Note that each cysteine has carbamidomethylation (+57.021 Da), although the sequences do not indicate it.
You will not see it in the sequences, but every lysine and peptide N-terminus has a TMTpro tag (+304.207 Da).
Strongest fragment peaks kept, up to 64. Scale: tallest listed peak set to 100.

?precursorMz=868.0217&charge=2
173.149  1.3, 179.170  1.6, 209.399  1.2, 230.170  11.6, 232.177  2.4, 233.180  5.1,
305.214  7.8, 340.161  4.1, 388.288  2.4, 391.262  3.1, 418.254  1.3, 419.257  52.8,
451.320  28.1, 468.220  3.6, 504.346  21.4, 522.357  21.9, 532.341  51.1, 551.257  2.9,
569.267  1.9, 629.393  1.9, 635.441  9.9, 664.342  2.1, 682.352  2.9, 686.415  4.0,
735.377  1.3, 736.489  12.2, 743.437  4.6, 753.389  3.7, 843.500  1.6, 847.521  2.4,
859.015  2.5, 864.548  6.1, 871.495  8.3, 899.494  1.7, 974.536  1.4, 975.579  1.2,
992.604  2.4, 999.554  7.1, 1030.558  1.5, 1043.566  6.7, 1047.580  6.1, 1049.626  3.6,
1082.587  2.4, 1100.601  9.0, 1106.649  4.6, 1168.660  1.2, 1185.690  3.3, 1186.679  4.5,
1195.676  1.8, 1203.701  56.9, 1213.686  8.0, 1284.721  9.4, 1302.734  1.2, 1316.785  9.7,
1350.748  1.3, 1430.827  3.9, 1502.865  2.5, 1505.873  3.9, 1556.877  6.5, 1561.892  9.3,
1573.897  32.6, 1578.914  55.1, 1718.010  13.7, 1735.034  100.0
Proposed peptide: NLPGGQQTLAK, confident
Molecular formula: C64[13C]14H133N17[15N]4O22; Precursor error: +0.2 ppm; Matched intensity: 72%; Cleavages seen: 10 of 10; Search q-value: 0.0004; Source protein: Catenin delta-1 (CTNND1, A0A9F3QW47); Residues: 759-769; Residues whose order the peaks leave open: none
Peak labels:
| m/z | ion |
|---|---|
| 1735.034 | parent |
| 1203.701 | y9 |
| 419.257 | b1 |
| 532.341 | b2 |
| 451.320 | y1 |
| 522.357 | y2 |
| 504.346 | a2 |
| 736.489 | y4 |
| 635.441 | y3 |
| 1316.785 | y10 |
| 1284.721 | b10 |
| 1100.601 | b8 |
| 871.495 | b6 |
| 1213.686 | b9 |
| 305.214 | tag ion |
| 999.554 | b7 |
| 864.548 | y5 |
| 743.437 | b5 |
| 1106.649 | y8 |
| 1186.679 | y9-NH3 |
| 340.161 | internal PGGQ |
| 686.415 | b4 |
| 468.220 | internal PGGQQ |
| 1049.626 | y7 |
| 1185.690 | y9-H2O |
| 391.262 | a1 |
| 859.015 | parent-H2O++ |
| 1082.587 | b8-H2O |
| 847.521 | y5-NH3 |
| 992.604 | y6 |
| 629.393 | b3 |
| 569.267 | internal PGGQQT |
| 1195.676 | b9-H2O |
| 843.500 | a6 |
| 975.579 | y6-NH3 |

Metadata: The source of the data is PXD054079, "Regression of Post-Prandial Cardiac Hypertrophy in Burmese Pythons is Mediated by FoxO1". Sample from Python bivittatus. Recorded for this sample: material: heart ventricle tissue; mixed: pooled feeding timepoints (TMT multiplex). Enzymatic digestion was performed using trypsin. Measured on Q Exactive HF-X. Fragment m/z values are singly charged equivalents where a charge could be assigned, and as recorded otherwise.